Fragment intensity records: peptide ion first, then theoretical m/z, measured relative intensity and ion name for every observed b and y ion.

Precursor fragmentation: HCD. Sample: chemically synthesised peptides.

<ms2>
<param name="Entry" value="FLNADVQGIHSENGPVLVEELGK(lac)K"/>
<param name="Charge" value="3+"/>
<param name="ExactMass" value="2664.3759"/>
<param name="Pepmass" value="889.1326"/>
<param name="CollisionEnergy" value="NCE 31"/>
<mz>147.11 261.16 347.23 375.20 404.25 446.24 517.33 561.27 592.35 646.38 660.34 775.42 839.91 854.45 874.49 896.45 939.50 987.57 1003.53 1053.07 1086.64 1095.56 1110.58 1146.10 1183.69 1203.12 1240.71 1259.66 1260.14 1311.63 1354.76 1570.83 1579.75 1678.82 1707.89</mz>
<int>60 100 38 41 45 14 25 41 1 25 5 74 10 53 30 1 15 37 5 31 5 5 30 17 3 41 3 4 20 2 16 11 5 2 2</int>
<assignment>"y1" "b2" "y2" "b3" "y3" "b4" "y4" "b5" "y10++" "y5" "b6" "y6" "b16++" "y15++" "y7" "b17++" "y17++" "y8" "y18++" "y19++" "y9" "b10" "y20++" "y21++" "y10" "y22++" "y11" "y23++" "b23++" "b12" "y12" "y14" "b15" "b16" "y15"</assignment>
</ms2>

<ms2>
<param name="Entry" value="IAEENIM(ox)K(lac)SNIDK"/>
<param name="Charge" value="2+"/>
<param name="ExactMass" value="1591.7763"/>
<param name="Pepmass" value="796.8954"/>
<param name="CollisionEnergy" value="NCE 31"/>
<mz>147.11 185.13 262.14 314.17 375.22 443.21 489.27 557.26 576.30 776.41 923.45 1036.53 1150.58 1279.62 1331.65 1408.66 1446.68</mz>
<int>48 100 68 54 13 18 19 35 48 44 58 33 32 3 4 7 1</int>
<assignment>"y1" "b2" "y2" "b3" "y3" "b4" "y4" "b5" "y5" "y6" "y7" "y8" "y9" "y10" "b11" "y11" "b12"</assignment>
</ms2>

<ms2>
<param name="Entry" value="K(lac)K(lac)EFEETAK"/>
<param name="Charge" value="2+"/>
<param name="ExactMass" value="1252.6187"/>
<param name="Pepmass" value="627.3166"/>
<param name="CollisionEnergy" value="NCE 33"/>
<mz>147.11 218.15 319.20 401.24 448.24 530.28 577.28 724.35 806.39 853.39 1053.51</mz>
<int>100 53 23 36 11 24 17 33 13 82 46</int>
<assignment>"y1" "y2" "y3" "b2" "y4" "b3" "y5" "y6" "b5" "y7" "y8"</assignment>
</ms2>

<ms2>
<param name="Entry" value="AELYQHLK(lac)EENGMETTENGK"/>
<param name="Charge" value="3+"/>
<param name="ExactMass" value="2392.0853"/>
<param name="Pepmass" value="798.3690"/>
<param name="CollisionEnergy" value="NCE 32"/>
<mz>147.11 201.09 204.13 314.17 318.18 325.16 447.22 477.23 528.28 540.73 548.27 649.32 657.32 669.78 714.34 742.35 742.85 778.36 808.37 826.38 855.44 894.91 909.40 966.42 1038.46 1055.55 1097.01 1184.59 1209.51 1313.64 1338.55 1427.68 1651.75</mz>
<int>22 100 25 43 23 4 18 4 1 3 25 30 5 2 1 12 19 57 1 5 18 20 16 29 7 20 28 3 7 5 14 4 2</int>
<assignment>"y1" "b2" "y2" "b3" "y3" "y6++" "y4" "b4" "b8++" "y10++" "y5" "y6" "b10++" "y12++" "b11++" "b6" "b12++" "y7" "b13++" "y14++" "b7" "y15++" "y8" "y9" "b17++" "b8" "y18++" "b9" "y11" "b10" "y12" "b11" "y14"</assignment>
</ms2>

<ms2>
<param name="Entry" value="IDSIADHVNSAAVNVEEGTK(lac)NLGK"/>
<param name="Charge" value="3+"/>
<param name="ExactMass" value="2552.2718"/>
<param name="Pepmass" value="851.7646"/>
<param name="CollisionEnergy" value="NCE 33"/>
<mz>147.11 204.13 229.12 316.15 317.22 431.26 562.27 597.79 615.30 631.38 732.43 752.36 753.88 789.45 851.43 851.93 901.47 918.49 965.47 1047.53 1123.54 1146.60 1194.57 1260.64 1293.64 1359.71 1407.69</mz>
<int>11 16 17 11 7 19 4 9 4 10 7 11 7 28 100 8 5 23 8 50 11 13 43 11 12 4 10</int>
<assignment>"y1" "y2" "b2" "b3" "y3" "y4" "b11++" "b12++" "b6" "y5" "y6" "b7" "b15++" "y7" "b8" "y16++" "y17++" "y8" "b9" "y9" "b11" "y10" "b12" "y11" "b13" "y12" "b14"</assignment>
</ms2>

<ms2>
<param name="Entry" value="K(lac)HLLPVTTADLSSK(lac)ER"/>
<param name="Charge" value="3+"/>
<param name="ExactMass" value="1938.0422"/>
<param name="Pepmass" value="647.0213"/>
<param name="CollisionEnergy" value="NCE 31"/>
<mz>175.12 304.16 331.21 338.18 380.74 396.22 431.26 451.27 453.73 504.28 517.31 564.35 590.30 591.31 661.40 678.34 718.39 760.47 791.43 861.52 906.45 977.49 1078.54 1148.63 1179.59</mz>
<int>91 16 4 27 2 10 19 21 1 37 8 100 3 52 5 91 16 69 68 20 80 30 18 14 12</int>
<assignment>"y1" "y2" "b5++" "b2" "b6++" "y6++" "b7++" "b3" "y7++" "y3" "b9++" "b4" "y10++" "y4" "b5" "y5" "b13++" "b6" "y6" "b7" "y7" "y8" "y9" "b10" "y10"</assignment>
</ms2>

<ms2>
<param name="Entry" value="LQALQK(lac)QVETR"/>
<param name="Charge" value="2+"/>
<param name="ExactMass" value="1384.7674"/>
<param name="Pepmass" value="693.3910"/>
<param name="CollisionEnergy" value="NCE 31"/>
<mz>175.12 242.15 276.17 313.19 405.21 426.27 480.76 504.28 537.30 554.33 572.82 632.34 754.45 832.45 882.50 960.51 1073.59 1144.63 1272.69</mz>
<int>38 96 31 100 23 8 2 18 9 4 3 31 3 53 4 53 44 93 1</int>
<assignment>"y1" "b2" "y2" "b3" "y3" "b4" "y7++" "y4" "y8++" "b5" "y9++" "y5" "b6" "y6" "b7" "y7" "y8" "y9" "y10"</assignment>
</ms2>

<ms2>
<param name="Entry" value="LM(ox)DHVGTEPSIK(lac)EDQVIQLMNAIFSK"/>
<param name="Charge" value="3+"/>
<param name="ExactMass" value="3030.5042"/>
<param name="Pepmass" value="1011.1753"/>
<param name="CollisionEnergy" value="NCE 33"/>
<mz>147.11 234.14 381.21 494.30 513.21 542.24 565.33 612.28 679.38 698.84 770.35 810.42 884.91 899.39 923.50 934.44 1051.56 1083.48 1164.64 1196.56 1210.62 1263.71 1396.68 1506.80 1525.72</mz>
<int>49 33 66 24 10 19 29 27 23 18 15 52 11 76 56 16 70 31 100 48 15 23 17 25 15</int>
<assignment>"y1" "y2" "y3" "y4" "b4" "b10++" "y5" "b5" "y6" "b12++" "b7" "y7" "b15++" "b8" "y8" "b16++" "y9" "b10" "y10" "b11" "y21++" "y11" "b12" "y13" "b13"</assignment>
</ms2>

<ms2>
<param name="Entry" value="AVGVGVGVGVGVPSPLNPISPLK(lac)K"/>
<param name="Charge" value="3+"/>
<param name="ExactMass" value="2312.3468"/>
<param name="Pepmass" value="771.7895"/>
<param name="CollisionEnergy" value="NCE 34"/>
<mz>147.11 171.11 228.13 327.20 384.22 483.29 540.31 541.33 639.38 968.58 1048.61 1617.96</mz>
<int>12 8 22 97 100 31 3 7 6 4 3 7</int>
<assignment>"y1" "b2" "b3" "b4" "b5" "b6" "b7" "y9++" "b8" "y8" "b13" "y15"</assignment>
</ms2>

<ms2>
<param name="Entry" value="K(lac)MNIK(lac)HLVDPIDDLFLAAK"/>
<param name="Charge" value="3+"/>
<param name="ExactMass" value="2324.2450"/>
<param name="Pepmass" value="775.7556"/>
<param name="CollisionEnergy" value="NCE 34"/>
<mz>147.11 218.15 289.19 332.16 402.27 446.21 448.74 505.28 549.34 551.81 559.29 612.33 660.85 662.42 759.41 777.45 892.48 896.47 997.55 1005.56 1009.55 1102.61 1108.62 1217.64 1223.65 1316.71 1566.85</mz>
<int>36 24 30 42 29 38 64 21 22 20 19 37 11 17 35 16 100 37 16 45 25 91 13 45 55 24 14</int>
<assignment>"y1" "y2" "y3" "b2" "y4" "b3" "b6++" "b7++" "y5" "y10++" "b4" "b9++" "b10++" "y6" "b5" "y7" "y8" "b6" "y17++" "y9" "b7" "y10" "b8" "y11" "b9" "y12" "y14"</assignment>
</ms2>

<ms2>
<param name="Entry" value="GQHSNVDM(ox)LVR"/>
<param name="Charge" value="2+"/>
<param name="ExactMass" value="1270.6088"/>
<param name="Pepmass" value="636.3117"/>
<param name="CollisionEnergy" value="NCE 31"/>
<mz>175.12 186.09 312.15 323.15 387.27 410.18 524.22 534.31 543.77 623.29 649.33 862.45 949.48 1086.54</mz>
<int>86 20 7 63 17 18 35 23 100 17 15 37 36 5</int>
<assignment>"y1" "b2" "b6++" "b3" "y3" "b4" "b5" "y4" "y9++" "b6" "y5" "y7" "y8" "y9"</assignment>
</ms2>

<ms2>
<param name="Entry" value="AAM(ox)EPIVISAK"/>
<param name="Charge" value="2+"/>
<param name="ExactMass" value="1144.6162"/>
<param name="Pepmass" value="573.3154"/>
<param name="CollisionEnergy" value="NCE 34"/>
<mz>143.08 147.11 218.15 290.12 305.18 364.24 418.27 419.16 502.28 517.33 629.30 630.42 727.47 728.36 856.51 1003.55</mz>
<int>13 15 8 18 27 9 24 4 3 17 1 6 100 2 30 7</int>
<assignment>"b2" "y1" "y2" "b3" "y3" "y7++" "y4" "b4" "y9++" "y5" "b6" "y6" "y7" "b7" "y8" "y9"</assignment>
</ms2>

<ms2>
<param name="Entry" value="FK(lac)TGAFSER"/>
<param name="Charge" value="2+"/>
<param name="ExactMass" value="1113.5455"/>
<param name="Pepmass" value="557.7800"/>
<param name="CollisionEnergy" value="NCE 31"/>
<mz>175.12 348.19 391.19 449.24 484.25 538.26 609.30 666.32 767.37 967.48</mz>
<int>77 17 9 12 1 3 4 26 100 7</int>
<assignment>"y1" "b2" "y3" "b3" "y8++" "y4" "y5" "y6" "y7" "y8"</assignment>
</ms2>